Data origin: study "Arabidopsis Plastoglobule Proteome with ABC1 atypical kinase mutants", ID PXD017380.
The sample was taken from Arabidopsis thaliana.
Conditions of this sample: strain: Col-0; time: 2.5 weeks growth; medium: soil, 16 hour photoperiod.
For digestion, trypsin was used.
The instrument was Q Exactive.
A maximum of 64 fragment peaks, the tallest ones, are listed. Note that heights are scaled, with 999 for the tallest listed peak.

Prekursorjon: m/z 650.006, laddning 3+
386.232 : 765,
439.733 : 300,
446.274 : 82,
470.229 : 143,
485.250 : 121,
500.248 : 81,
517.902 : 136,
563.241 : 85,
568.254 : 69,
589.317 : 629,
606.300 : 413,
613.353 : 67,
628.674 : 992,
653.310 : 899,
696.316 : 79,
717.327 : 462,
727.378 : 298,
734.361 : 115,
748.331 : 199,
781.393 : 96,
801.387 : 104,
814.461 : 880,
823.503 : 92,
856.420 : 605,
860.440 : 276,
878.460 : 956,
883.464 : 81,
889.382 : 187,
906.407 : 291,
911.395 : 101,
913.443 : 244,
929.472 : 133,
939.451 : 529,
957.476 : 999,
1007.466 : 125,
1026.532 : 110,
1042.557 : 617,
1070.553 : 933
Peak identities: 653.310 (y5), 878.460 (y7 +PK), 439.733 (y7 2+), 485.250 (b4), 727.378 (b6 +LE), 856.420 (b7 +E), 957.476 (b8 +T), 1070.553 (b9 +L), 814.461 (y7-CH4SO), 939.451 (b8-H2O), 470.229 (b8-H2O 2+), 929.472 (a8), 1042.557 (a9), 628.674 (p-CH4SO 3+)
What it could be:
1. VRNDLEETLPKPYM[+15.9949]AR (strong, 90%)
PTMs: oxidation on M14
Theoretical neutral mass: 1946.9884 Da
Cleavages seen: 6 of 15
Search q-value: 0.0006